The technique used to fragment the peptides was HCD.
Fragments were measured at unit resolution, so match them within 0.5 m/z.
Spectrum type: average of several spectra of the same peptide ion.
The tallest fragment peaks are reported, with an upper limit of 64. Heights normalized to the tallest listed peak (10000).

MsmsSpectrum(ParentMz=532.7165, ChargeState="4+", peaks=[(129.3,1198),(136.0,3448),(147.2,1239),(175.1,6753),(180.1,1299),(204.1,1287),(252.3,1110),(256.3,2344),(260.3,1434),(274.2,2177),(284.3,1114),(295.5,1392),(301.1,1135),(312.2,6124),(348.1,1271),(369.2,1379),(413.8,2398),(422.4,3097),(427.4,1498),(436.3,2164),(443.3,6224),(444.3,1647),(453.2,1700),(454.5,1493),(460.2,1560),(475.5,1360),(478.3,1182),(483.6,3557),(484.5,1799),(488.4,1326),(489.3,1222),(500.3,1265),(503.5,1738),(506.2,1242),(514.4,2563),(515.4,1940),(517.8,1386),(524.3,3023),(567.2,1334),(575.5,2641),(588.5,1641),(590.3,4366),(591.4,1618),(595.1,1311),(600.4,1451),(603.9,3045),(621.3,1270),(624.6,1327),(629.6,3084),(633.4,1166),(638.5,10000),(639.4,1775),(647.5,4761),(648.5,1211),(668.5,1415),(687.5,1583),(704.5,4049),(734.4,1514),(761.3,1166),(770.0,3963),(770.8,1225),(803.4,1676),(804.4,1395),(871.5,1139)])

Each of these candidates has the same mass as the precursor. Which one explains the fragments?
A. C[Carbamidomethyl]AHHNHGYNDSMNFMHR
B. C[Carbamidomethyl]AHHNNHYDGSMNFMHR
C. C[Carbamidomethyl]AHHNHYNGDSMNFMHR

Select B (C[Carbamidomethyl]AHHNNHYDGSMNFMHR).

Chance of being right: 0.99
Assigned peaks: 175.1 is y1; 312.2 is y2; 443.3 is y3; 590.3 is y4; 704.5 is y5; 629.6 is y10^2; 369.2 is b3; 506.2 is b4; 436.3 is b7^2; 517.8 is b8^2; 575.5 is b9^2; 603.9 is b10^2; 647.5 is b11^2; 770.0 is b13^2; 638.5 is b11-H2O^2; 204.1 is a2; 871.5 is b7 or y14-H2O^2; 136.0 is imm(Y); 444.3 is y3 isotope; 591.4 is y4 isotope